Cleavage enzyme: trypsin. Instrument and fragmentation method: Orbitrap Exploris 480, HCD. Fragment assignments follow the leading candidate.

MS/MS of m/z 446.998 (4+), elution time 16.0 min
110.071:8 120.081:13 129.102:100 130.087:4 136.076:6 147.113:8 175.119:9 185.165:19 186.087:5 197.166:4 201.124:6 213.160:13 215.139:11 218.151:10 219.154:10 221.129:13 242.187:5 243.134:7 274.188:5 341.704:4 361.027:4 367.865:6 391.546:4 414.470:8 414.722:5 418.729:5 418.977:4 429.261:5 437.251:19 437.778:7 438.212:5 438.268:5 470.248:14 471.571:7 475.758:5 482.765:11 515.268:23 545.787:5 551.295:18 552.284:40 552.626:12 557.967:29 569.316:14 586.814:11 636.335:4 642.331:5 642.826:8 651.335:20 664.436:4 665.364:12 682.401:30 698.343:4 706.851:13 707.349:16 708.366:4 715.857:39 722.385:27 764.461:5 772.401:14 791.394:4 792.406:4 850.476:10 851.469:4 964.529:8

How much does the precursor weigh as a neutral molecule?
1783.963 Da, found by subtracting 1.00728 from the m/z and multiplying the difference by 4.

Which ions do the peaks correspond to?
immonium H (110.071), immonium Y (136.076), y1 (175.119), IE-CO internal (215.139), b2 (242.187), IE internal (243.134), y2 (274.188), y9+++ (367.865), y10+++ (391.546), y14++++ (418.729), y14++++ iso1 (418.977), y3 (437.251), y8++ (482.765), y13+++ (515.268), y9++ (551.295), y4 (552.284), y14+++ (557.967), y10++ (586.814), y11-H2O++ (642.331), y11-NH3++ (642.826), y11++ (651.335), y5 (665.364), y12-H2O++ (706.851), y12-NH3++ (707.349), y12++ (715.857), y6 (722.385), y13++ (772.401), y7 (850.476), y8 (964.529)

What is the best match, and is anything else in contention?
IKIEEAHNKGIDYVR (99%)